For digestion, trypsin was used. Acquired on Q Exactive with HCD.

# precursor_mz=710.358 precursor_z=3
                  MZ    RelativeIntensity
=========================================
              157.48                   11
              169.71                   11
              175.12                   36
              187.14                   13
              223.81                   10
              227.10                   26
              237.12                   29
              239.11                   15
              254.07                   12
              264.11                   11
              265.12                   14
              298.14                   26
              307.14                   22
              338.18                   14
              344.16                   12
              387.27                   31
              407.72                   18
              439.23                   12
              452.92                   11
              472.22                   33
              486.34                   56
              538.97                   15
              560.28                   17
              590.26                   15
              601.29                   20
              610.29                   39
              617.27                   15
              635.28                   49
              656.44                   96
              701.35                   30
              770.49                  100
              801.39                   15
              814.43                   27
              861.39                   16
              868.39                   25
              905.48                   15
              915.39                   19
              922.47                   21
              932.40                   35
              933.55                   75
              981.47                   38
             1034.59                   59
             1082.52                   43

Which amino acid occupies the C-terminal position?
Arginine, written R.

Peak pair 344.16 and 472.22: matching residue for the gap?
The two peaks differ by 128.06; this matches glutamine (Q), residue mass 128.06.

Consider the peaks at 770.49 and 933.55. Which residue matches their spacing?
Here the gap is 163.06, a match for tyrosine (Y) with its residue mass of 163.06.

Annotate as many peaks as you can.
y1: 175.12
y3: 387.27
y4: 486.34
y6: 656.44
y7: 770.49
y8: 933.55
y9: 1034.59
b3: 344.16
b4: 472.22
b5: 635.28
b8: 932.40
b5-H2O: 617.27
b8-NH3: 915.39
int PE: 227.10
int YT-CO: 237.12
int YT: 265.12
int PEA: 298.14

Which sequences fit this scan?
NTQQYPEAYTYNGIVIVR
Confidence: very high
Other candidates: none
Likely interfering peptide: SLHTLFGDELC(+57.02)K, 2+, precursor 710.35. Ions: y2 307.14, b3 338.18, b4 439.23, y7 868.39, y8 981.47, y9 1082.52